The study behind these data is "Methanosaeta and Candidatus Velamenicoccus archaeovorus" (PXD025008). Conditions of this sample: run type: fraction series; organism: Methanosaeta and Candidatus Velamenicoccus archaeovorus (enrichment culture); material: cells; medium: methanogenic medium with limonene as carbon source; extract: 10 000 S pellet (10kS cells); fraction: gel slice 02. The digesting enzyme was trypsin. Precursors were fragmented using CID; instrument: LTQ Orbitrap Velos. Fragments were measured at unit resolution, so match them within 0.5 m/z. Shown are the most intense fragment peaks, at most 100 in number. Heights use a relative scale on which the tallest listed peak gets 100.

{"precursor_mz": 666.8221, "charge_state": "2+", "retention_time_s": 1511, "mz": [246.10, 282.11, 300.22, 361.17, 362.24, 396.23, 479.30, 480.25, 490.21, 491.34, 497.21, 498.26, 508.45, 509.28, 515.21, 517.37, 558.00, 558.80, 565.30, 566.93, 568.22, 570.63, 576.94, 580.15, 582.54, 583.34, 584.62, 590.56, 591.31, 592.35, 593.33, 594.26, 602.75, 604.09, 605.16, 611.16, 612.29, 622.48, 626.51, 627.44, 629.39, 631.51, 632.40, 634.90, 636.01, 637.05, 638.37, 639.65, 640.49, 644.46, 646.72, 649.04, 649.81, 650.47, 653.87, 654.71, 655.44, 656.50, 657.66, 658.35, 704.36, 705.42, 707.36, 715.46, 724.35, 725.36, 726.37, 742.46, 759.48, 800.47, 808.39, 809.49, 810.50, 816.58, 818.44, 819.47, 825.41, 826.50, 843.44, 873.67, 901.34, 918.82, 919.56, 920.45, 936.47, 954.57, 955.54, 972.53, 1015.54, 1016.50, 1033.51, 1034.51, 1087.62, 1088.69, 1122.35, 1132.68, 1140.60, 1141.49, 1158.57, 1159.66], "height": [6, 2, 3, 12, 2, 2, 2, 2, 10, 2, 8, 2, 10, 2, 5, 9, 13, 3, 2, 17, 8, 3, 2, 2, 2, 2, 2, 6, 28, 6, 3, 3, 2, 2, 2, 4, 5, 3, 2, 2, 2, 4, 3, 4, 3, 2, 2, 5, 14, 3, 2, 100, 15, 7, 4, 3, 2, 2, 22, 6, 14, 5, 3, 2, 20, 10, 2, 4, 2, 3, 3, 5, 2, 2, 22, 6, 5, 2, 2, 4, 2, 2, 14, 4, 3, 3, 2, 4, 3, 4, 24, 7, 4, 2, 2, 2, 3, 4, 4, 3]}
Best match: EAVNTNLTEN(deam)AR (99%)
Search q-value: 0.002
Residues the ladder does not order: E1-A2
Peak labels: 591.31 y5, 1033.51 y9, 657.66 parent-H2O^2+, 818.44 y7, 724.35 b7-H2O, 566.93 y10^2+, 704.36 y6, 919.56 y8, 558.00 y10-H2O^2+, 361.17 y3, 490.21 y4, 508.45 y9-H2O^2+, 517.37 y9^2+, 497.21 b5-H2O, 1034.51 y9 M+1, 592.35 y5 M+1, 246.10 y2, 819.47 y7 M+1, 825.41 b8-H2O, 612.29 b6-NH3, 705.42 y6 M+1, 515.21 b5, 1016.50 y9-NH3, 1141.49 b11-NH3, 1087.62 b10, 972.53 b9, 1158.57 b11, 920.45 y8 M+1, 742.46 b7, 1140.60 b11-H2O, 1015.54 y9-H2O, 300.22 b3, 800.47 y7-H2O, 1159.66 b11 M+1, 491.34 y4 M+1, 396.23 b4-H2O, 629.39 b6, 843.44 b8, 282.11 b3-H2O, 1088.69 b10 M+1, 362.24 y3 M+1